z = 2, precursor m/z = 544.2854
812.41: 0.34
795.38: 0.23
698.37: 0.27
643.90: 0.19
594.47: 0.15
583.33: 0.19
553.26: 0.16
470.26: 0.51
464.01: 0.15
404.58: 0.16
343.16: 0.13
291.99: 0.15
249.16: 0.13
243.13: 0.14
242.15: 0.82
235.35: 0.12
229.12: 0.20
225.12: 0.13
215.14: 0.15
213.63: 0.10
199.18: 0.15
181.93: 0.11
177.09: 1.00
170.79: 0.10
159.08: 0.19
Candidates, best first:
- LQVELDNVTG, probability 99%
Calculated mass: 1086.5557 Da
Share of listed intensity explained: 70%
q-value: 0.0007
Taxon: Homo sapiens
Measured neutral mass: 1086.556 Da
Marked peaks: 159.08 = y_2-H2O | 177.09 = y_2 | 215.14 = internal-EL-CO | 225.12 = b_2-NH3 | 229.12 = internal-VE | 242.15 = b_2 | 243.13 = internal-EL | 470.26 = b_4 | 583.33 = b_5 | 698.37 = b_6 | 795.38 = b_7-NH3 | 812.41 = b_7

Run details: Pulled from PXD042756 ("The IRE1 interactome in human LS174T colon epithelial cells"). Taxonomy: Homo sapiens. Digestion protease: trypsin. Mass spectrometer used: Q Exactive. Multiply charged fragments may be listed at their singly charged m/z, since the data were charge-deconvoluted.